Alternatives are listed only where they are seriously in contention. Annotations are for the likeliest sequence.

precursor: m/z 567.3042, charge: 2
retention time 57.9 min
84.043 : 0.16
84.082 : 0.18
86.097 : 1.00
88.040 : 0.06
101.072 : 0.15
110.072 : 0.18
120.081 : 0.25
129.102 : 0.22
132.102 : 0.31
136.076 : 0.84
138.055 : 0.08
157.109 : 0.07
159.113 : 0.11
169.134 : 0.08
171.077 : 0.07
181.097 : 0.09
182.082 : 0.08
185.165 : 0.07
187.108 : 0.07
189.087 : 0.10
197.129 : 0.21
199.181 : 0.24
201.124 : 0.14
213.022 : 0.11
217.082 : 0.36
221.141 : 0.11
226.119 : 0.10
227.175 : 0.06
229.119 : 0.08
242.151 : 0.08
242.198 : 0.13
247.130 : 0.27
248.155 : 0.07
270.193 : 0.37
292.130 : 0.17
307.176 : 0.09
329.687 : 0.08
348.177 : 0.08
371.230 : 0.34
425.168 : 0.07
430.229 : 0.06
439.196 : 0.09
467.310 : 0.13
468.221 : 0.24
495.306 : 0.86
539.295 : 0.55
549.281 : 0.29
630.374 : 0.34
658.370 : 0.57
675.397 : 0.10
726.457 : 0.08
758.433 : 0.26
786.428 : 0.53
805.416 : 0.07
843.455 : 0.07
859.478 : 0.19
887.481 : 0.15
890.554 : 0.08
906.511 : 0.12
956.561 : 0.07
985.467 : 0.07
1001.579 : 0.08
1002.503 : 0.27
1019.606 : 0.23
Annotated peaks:
y1	132.102
y2	247.130
y3	348.177
b2	270.193
b4	495.306
b4 2+	248.155
b5	658.370
b5 2+	329.687
b6	786.428
b7	887.481
b8	1002.503
y2-H2O	229.119
a2	242.198
a4	467.310
a5	630.374
a6	758.433
a7	859.478
int(TD-CO)	189.087
int(TD)	217.082
int(PQ)	226.119
int(QY)	292.130
immonium L/I	86.097
immonium D	88.040
immonium Q	101.072
immonium Y	136.076
Top candidate: RLPQYQTDL
Match confidence: 99%
Molecular formula: C50H80N14O16
Calculated monoisotopic mass: 1132.5877 Da
Precursor error: +5.4 ppm
Matched intensity: 58%
Backbone bonds with an ion: 6 of 8
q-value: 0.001
From protein: Ran guanine nucleotide release factor (RANGRF, Q9HD47)
Location: 130-138
Precursor neutral mass: 1132.594 Da
Residues whose order the peaks leave open: R1-L2, P3-Q4

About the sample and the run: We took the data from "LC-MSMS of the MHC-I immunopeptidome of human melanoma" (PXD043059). The sample was obtained from Homo sapiens. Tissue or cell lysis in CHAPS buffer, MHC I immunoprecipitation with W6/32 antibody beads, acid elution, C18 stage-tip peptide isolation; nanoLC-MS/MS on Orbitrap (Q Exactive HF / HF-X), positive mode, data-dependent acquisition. Conditions of this sample: extract: MHC class I immunoprecipitated peptides. Measurement was carried out with no protease digestion.